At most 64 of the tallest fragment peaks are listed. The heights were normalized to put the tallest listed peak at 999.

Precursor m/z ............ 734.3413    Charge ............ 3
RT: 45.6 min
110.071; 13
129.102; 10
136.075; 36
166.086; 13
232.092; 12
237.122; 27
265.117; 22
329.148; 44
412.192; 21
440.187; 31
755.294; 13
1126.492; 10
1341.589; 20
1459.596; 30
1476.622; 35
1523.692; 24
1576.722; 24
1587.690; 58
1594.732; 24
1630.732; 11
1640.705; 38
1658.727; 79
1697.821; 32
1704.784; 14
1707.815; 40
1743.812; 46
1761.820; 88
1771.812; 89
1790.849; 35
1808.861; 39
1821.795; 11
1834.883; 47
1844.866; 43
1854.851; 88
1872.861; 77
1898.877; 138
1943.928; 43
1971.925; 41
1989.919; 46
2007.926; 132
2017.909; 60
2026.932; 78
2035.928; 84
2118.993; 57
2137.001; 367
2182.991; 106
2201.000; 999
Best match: SSGAHGEEGSARM[Oxidation]WKALTYF - 98%
Mods: oxidation on M13
Formula: C96H141N27O31S
Error: +0.6 ppm
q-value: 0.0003
Source protein: Cytochrome c oxidase subunit 6A1, mitochondrial (COX6A1, P13182)
Position in protein: 25-44
Precursor neutral mass: 2200.002 Da
Order not shown by the fragments: G9-R12, M13-W14
Interpreted peaks:
- prec, 2201.000
- y16, 1898.877
- a19, 2007.926
- b17, 1771.812
- y15, 1761.820
- b18-H2O, 1854.851
- b19, 2035.928
- b16, 1658.727
- y18, 2026.932
- b18, 1872.861
- b19-H2O, 2017.909
- b15, 1587.690
- y16-CH4SO, 1834.883
- y15-H2O, 1743.812
- y2, 329.148
- a18, 1844.866
- b19-CH4SO, 1971.925
- b17-CH4SO, 1707.815
- b18-CH4SO, 1808.861
- b16-H2O, 1640.705
- imm(Y), 136.075
- y15-CH4SO, 1697.821
- b5, 440.187
- b14, 1459.596
- b16-CH4SO, 1594.732
- b15-CH4SO, 1523.692
- a5, 412.192
- y14, 1704.784
- y1, 166.086
- imm(H), 110.071
- b8, 755.294
- b3, 232.092
- a16, 1630.732
- b12, 1126.492

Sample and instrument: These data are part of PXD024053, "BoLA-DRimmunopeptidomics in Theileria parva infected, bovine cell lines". The biological material was derived from Bos taurus. These peptides were analyzed without prior protease digestion.